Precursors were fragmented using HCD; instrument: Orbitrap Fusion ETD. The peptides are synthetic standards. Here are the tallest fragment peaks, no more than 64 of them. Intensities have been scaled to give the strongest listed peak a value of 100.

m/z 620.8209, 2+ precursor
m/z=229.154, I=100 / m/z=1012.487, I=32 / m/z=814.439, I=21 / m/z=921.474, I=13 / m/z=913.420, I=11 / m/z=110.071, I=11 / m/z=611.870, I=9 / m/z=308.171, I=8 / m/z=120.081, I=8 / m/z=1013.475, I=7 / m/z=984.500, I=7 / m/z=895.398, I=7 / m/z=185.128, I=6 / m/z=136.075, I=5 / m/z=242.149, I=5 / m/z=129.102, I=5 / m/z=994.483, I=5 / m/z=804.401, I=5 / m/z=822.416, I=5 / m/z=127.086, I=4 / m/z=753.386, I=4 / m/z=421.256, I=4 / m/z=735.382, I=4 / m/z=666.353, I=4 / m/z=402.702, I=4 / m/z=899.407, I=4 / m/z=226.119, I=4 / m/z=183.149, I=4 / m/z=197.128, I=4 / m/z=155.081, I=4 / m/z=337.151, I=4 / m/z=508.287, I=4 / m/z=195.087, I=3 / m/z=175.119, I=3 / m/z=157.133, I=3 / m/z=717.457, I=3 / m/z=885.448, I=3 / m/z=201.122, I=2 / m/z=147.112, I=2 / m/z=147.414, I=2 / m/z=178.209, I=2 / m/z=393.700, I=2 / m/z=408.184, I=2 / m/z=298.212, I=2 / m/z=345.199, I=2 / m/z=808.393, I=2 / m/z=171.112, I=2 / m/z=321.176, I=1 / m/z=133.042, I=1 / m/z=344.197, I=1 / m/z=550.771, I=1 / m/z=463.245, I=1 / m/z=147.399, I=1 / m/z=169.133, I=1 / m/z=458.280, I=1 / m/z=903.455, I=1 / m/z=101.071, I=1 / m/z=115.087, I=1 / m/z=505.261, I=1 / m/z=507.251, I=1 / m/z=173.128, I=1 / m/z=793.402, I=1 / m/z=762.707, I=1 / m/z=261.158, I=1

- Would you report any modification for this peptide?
  Yes, namely carbamidomethylation on C9.

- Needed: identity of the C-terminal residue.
  Leucine or isoleucine, i.e. L/I.

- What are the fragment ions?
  {"229.154": "y2", "1012.487": "b10", "913.420": "b9", "110.071": "H immonium", "308.171": "b3", "1013.475": "b10 13C", "984.500": "a10", "895.398": "b9-H2O", "994.483": "b10-H2O", "753.386": "b8", "421.256": "b4", "735.382": "b8-H2O", "666.353": "b7", "197.128": "internal VP", "508.287": "b5", "195.087": "b2", "201.122": "internal LS", "133.042": "C(cam) immonium", "169.133": "internal VP-CO", "173.128": "internal LS-CO"}

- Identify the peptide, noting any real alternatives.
  - GHILSGTSC(+57.02)VPL	0.99